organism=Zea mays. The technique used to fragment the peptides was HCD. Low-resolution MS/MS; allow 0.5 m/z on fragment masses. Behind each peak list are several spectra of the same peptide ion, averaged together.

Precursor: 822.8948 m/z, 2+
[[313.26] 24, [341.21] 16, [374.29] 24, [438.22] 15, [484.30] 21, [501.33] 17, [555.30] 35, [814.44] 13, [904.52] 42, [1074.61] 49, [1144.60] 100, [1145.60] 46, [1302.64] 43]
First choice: VNESAAVAAEAEEAQR (0.60)
Labelled peaks:
* 1144.60 = y11
* 1145.60 = y11+i
* 1302.64 = y13
* 555.30 = b6-17
* 374.29 = y3
* 484.30 = b5-17
* 501.33 = b5